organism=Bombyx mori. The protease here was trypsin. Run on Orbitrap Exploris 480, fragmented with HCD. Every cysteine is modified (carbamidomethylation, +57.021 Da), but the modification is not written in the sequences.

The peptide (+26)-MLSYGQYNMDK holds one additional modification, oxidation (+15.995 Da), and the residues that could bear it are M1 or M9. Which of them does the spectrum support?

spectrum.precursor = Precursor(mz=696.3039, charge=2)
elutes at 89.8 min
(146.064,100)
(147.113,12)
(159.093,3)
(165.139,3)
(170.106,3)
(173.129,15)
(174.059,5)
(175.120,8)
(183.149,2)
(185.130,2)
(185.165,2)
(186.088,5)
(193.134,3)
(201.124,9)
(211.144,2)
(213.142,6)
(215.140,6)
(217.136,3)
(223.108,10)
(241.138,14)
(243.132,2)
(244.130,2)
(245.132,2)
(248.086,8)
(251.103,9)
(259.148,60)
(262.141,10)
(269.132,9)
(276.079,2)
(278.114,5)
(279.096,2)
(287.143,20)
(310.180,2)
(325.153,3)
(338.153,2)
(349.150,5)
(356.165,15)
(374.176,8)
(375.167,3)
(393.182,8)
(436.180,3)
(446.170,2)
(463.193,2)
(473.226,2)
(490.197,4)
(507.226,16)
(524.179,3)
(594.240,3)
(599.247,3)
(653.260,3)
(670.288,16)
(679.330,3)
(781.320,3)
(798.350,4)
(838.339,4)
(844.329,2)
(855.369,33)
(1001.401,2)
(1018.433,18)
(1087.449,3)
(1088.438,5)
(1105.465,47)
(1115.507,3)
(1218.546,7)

site: M1 | peptide: (+26)-M(ox)LSYGQYNMDK. Localization to M1 is in line with b2 at 287.143, y7 at 855.369 and y9 at 1105.465; localization to M9 is not.

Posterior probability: 90%
Fragment annotation: 146.064 (a1); 147.113 (y1); 173.129 (internal LS-CO); 174.059 (b1); 186.088 (internal GQ); 201.124 (internal LS); 223.108 (internal SY-CO); 244.130 (y2-H2O); 251.103 (internal SY); 259.148 (a2); 262.141 (y2); 269.132 (b2-H2O); 278.114 (internal YN); 287.143 (b2); 349.150 (internal YGQ); 356.165 (b3-H2O); 374.176 (b3); 375.167 (y3-H2O); 393.182 (y3); 463.193 (internal GQYN); 490.197 (y4-NH3); 507.226 (y4); 524.179 (internal YNMD); 653.260 (y5-NH3); 670.288 (y5); 781.320 (y6-NH3); 798.350 (y6); 838.339 (y7-NH3); 855.369 (y7); 1001.401 (y8-NH3); 1018.433 (y8); 1087.449 (y9-H2O); 1088.438 (y9-NH3); 1105.465 (y9); 1218.546 (y10)